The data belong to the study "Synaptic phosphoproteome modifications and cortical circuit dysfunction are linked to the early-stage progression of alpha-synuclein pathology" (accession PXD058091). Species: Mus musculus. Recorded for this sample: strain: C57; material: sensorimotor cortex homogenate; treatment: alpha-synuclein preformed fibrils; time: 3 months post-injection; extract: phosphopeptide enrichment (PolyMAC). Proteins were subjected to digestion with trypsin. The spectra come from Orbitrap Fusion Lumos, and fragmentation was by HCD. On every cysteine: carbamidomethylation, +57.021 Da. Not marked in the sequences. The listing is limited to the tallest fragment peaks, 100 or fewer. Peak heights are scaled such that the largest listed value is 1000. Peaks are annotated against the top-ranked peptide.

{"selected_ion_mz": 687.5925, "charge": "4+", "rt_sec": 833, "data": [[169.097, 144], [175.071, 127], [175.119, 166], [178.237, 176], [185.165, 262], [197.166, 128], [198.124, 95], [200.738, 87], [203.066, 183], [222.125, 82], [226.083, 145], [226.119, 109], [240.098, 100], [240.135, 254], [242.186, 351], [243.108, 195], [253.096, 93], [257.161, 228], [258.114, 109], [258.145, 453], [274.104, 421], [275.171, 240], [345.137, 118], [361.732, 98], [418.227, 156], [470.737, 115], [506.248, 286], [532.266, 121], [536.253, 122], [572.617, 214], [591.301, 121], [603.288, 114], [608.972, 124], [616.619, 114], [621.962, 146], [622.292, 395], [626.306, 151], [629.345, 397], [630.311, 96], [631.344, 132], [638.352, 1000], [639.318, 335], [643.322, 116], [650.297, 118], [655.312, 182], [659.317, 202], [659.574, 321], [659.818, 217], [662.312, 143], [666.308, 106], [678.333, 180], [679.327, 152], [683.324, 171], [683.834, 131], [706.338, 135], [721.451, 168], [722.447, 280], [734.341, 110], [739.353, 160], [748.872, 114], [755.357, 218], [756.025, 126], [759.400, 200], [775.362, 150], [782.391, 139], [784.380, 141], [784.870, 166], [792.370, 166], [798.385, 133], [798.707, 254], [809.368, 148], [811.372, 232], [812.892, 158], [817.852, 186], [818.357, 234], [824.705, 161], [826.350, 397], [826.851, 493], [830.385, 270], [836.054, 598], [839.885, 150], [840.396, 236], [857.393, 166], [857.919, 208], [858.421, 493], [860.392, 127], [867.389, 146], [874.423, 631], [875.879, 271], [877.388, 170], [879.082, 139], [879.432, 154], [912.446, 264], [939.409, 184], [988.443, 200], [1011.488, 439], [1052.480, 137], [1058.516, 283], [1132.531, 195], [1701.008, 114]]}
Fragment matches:
y2 275.17
y4 532.27
y5 631.34
y6 759.40
y7 874.42
y8 1011.49
y8^2+ 506.25
y13^2+ 784.38
y15^2+ 912.45
y17^3+ 683.32
y19^2+ 1132.53
y21^3+ 836.05
y22^4+ 659.32
b2 242.19
b13^2+ 755.36
b18^3+ 706.34
b19^3+ 739.35
y2-H2O 257.16
y2-NH3 258.15
y7-NH3 857.39
y13-H2O^2+ 775.36
y14-NH3^2+ 839.89
y22^4+ 13C 659.57
Match: LKNQSESHKQAEENLHDQVQEQK
How sure: 99%
Modified residues: none | Theoretical neutral mass: 2746.3270 Da | Mass error: +5.0 ppm | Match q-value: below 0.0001 | From protein: Early endosome antigen 1 (Eea1, Q8BL66) | Observed mass: 2746.341 Da | Stretches of unproven order: N3-Q4, S5-E6, S7-H8, K9-Q10, A11-E13, N14-L15, Q20-E21, Q22-K23